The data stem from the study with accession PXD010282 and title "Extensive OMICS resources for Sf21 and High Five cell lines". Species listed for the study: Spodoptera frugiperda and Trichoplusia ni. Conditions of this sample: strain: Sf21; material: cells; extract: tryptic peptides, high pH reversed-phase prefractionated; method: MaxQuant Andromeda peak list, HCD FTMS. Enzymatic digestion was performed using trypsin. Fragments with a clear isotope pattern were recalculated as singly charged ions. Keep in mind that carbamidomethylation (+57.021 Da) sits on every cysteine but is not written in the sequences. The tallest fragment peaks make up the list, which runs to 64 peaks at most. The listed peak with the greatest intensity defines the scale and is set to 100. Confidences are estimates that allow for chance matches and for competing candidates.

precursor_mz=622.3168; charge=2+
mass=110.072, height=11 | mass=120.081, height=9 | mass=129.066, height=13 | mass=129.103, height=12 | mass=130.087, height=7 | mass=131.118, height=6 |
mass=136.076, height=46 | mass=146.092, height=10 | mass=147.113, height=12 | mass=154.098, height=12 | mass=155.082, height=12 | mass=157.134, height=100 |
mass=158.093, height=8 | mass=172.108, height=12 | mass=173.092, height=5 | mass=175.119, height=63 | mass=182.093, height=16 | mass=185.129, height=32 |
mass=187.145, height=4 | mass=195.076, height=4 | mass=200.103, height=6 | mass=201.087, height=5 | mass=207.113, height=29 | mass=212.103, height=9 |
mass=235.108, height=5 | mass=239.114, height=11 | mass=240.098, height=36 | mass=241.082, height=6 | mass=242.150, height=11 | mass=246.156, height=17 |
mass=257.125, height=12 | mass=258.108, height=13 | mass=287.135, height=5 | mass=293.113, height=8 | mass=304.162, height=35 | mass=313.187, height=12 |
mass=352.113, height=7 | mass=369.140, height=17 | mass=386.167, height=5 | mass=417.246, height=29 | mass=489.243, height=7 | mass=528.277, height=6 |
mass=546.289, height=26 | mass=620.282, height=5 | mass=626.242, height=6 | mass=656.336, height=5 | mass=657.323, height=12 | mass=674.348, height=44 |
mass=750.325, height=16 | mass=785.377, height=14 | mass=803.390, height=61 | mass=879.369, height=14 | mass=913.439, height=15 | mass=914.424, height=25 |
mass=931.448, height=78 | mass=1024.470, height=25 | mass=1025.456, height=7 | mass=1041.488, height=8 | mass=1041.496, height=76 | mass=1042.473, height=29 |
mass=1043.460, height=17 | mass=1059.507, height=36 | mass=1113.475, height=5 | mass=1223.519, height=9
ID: ALQQEQEIER
P(correct): 99%
Theoretical neutral mass: 1242.6204 Da; Mass error: -1.1 ppm; Explained intensity: 65%; Cleavages seen: 8 of 9; Stretches of unproven order: A1-L2
Peak assignments: 157.13 a2; 931.45 y7; 1041.50 y8-H2O; 175.12 y1; 803.39 y6; 674.35 y5; 240.10 int QE-H2O; 1059.51 y8; 304.16 y2; 185.13 b2; 1042.47 y8-NH3; 417.25 y3; 546.29 y4; 914.42 y7-NH3; 913.44 y7-H2O; 785.38 y6-H2O; 258.11 int QE; 313.19 b3; 657.32 y5-NH3; 257.13 int QQ; 242.15 int LQ; 158.09 y1-NH3; 528.28 y4-H2O; 386.17 int QQE; 656.34 y5-H2O; 287.14 y2-NH3